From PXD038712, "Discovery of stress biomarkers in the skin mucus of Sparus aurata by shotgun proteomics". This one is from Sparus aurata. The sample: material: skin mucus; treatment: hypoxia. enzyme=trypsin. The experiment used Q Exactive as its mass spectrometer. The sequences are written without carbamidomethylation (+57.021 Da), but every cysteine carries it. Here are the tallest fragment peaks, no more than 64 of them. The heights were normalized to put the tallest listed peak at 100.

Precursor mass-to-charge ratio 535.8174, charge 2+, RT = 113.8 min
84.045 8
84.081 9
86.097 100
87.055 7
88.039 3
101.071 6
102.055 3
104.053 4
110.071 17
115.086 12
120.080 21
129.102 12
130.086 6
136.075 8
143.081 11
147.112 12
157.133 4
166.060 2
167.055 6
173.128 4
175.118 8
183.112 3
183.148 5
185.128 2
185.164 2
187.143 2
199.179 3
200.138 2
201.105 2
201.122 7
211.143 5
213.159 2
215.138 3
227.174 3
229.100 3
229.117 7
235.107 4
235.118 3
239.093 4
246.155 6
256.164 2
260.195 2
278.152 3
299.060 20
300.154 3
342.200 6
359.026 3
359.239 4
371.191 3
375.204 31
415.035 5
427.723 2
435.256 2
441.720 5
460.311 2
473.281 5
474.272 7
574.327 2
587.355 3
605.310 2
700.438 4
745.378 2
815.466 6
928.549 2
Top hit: AALDLLVPMK (secure)
PTMs: none; Elemental formula: C49H87N11O13S; Mass error: -0.3 ppm; Share of listed intensity explained: 60%; Bonds covered: 8 of 9; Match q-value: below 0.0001
Peak assignments:
| m/z | ion |
|---|---|
| 84.081 | immonium K-NH3 |
| 86.097 | immonium L/I |
| 88.039 | immonium D |
| 104.053 | immonium M |
| 115.086 | a2 |
| 129.102 | y1-H2O |
| 130.086 | y1-NH3 |
| 143.081 | b2 |
| 147.112 | y1 |
| 157.133 | internal AL-CO |
| 185.128 | internal AL |
| 185.164 | internal LV-CO |
| 199.179 | internal LL-CO |
| 201.105 | internal PM-CO |
| 201.122 | internal LD-CO |
| 213.159 | internal LV |
| 227.174 | internal LL |
| 229.100 | internal PM |
| 229.117 | internal LD |
| 256.164 | b3 |
| 278.152 | y2 |
| 300.154 | internal ALD |
| 342.200 | internal LDL |
| 371.191 | b4 |
| 375.204 | y3 |
| 474.272 | y4 |
| 587.355 | y5 |
| 700.438 | y6 |
| 815.466 | y7 |
| 928.549 | y8 |